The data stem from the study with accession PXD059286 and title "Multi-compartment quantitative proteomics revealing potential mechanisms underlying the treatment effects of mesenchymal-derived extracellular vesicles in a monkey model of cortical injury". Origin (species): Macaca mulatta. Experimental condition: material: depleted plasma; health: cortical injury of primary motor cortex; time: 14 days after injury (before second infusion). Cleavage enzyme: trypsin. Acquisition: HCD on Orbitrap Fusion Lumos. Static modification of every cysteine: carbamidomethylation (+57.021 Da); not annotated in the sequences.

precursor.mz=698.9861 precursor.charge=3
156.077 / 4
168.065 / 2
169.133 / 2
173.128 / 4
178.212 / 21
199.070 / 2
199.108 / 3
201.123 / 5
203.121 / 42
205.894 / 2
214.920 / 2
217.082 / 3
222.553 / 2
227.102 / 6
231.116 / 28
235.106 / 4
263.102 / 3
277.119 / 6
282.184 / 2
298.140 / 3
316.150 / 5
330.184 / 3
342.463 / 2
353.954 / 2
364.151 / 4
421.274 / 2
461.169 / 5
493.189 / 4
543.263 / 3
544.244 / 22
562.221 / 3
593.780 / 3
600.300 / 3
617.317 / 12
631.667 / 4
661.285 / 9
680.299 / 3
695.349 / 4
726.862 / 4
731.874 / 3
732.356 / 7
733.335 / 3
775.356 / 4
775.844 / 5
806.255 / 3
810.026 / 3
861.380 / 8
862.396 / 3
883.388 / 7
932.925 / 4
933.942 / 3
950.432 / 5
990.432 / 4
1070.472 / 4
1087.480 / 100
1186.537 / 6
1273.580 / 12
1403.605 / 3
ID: VMVTDFESVPEEDGTRFH (confidence 0.99)
Modified residues: none
Molecular formula: C91H135N23O32S
Monoisotopic mass: 2093.9364 Da
Mass error: +0.0 ppm
Explained intensity: 74%
Bonds covered: 10 of 17
Measured neutral mass: 2093.936 Da
Cleavage: one end was not made by the enzyme
Peak assignments: 156.08 is y1; 173.13 is internal VT-CO; 199.07 is internal TD-H2O; 199.11 is internal PE-CO; 201.12 is internal VT; 203.12 is a2; 217.08 is internal TD; 227.10 is internal PE; 231.12 is b2; 235.11 is internal DF-CO; 263.10 is internal DF; 277.12 is internal FE; 298.14 is internal VTD-H2O; 316.15 is internal VTD; 330.18 is b3; 364.15 is internal TDF; 493.19 is internal TDFE; 543.26 is y4-NH3; 544.24 is y9^2; 593.78 is y10^2; 617.32 is y5; 775.36 is y13^2; 861.38 is y7; 883.39 is y15^2; 932.93 is y16^2; 990.43 is y8; 1070.47 is y9-NH3; 1087.48 is y9; 1186.54 is y10; 1273.58 is y11